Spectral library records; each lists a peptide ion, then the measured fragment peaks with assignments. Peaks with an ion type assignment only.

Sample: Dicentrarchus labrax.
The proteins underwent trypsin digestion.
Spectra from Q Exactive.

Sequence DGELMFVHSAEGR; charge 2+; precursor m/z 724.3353
110.072 <746> = immonium H; 120.081 <840> = immonium F; 173.055 <399> = b2;
175.119 <999> = y1; 302.098 <853> = b3; 656.311 <631> = y6;
902.445 <571> = y8; 1033.487 <584> = y9
Probability: 0.99

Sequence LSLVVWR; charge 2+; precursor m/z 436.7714
72.082 <60> = immonium V; 86.097 <999> = immonium L/I; 158.092 <14> = y1-NH3;
159.092 <40> = immonium W; 173.128 <160> = a2; 175.119 <110> = y1;
183.113 <31> = b2-H2O; 185.165 <61> = int(LV-CO); 201.123 <116> = b2;
213.160 <21> = int(LV); 296.197 <78> = b3-H2O; 300.192 <25> = int(SLV);
344.171 <43> = y2-NH3; 361.197 <56> = y2; 443.240 <30> = y3-NH3;
460.266 <180> = y3; 559.334 <164> = y4; 672.418 <118> = y5;
759.449 <89> = y6
Probability: 0.99

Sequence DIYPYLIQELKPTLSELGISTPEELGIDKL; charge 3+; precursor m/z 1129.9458
233.128 <367> = int(YP-CO); 244.129 <111> = int(DK); 260.197 <172> = y2;
261.123 <474> = int(YP); 294.181 <83> = int(PTL-H2O); 312.191 <127> = int(PTL);
356.145 <223> = int(PEE); 357.213 <88> = y3-H2O; 371.192 <230> = int(IQE);
374.207 <564> = int(IYP); 375.227 <195> = y3; 392.182 <156> = b3;
399.225 <101> = int(PTLS); 424.186 <84> = int(YPY); 469.230 <135> = int(PEEL);
484.277 <124> = int(LIQE); 487.291 <220> = int(PYLI); 489.234 <149> = b4;
526.251 <86> = int(PEELG); 527.318 <84> = y5-H2O; 528.268 <93> = int(PTLSE);
537.271 <105> = int(IYPY); 545.329 <379> = y5; 615.350 <149> = int(PYLIQ);
639.335 <119> = int(PEELGI); 641.350 <90> = int(PTLSEL); 652.298 <103> = b5;
658.414 <207> = y6; 744.392 <142> = int(PYLIQE); 765.383 <268> = b6;
769.444 <157> = y7-H2O; 787.456 <133> = y7; 850.470 <81> = a7;
878.458 <101> = b7; 879.467 <126> = b15-NH3²⁺; 1013.552 <999> = y9;
1114.599 <388> = y10; 1135.566 <114> = b9; 1201.633 <990> = y11;
1248.652 <99> = b10; 1314.714 <175> = y12; 1371.739 <645> = y13;
1484.816 <176> = y14; 1498.816 <81> = y27²⁺; 2012.079 <306> = y19
Probability: 0.99

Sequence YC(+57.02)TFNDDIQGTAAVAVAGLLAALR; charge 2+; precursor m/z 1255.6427
175.119 <140> = y1; 324.101 <198> = b2; 359.240 <129> = y3;
407.139 <167> = b3-H2O; 425.148 <82> = b3; 430.277 <122> = y4;
523.198 <98> = int(C(+57.02)TFN); 543.360 <187> = y5; 713.467 <333> = y7;
784.257 <134> = b6-NH3; 784.503 <423> = y8; 883.572 <286> = y9;
954.611 <636> = y10; 1053.677 <255> = y11; 1124.719 <442> = y12;
1195.751 <499> = y13; 1296.806 <167> = y14; 1335.805 <109> = y15-H2O;
1353.822 <999> = y15; 1463.869 <133> = y16-H2O; 1464.864 <156> = y16-NH3;
1481.880 <783> = y16; 1594.963 <192> = y17; 1595.970 <267> = y17 M+1;
1709.986 <264> = y18; 1825.014 <130> = y19; 1826.010 <259> = y19 M+1;
1939.059 <180> = y20
Probability: 0.99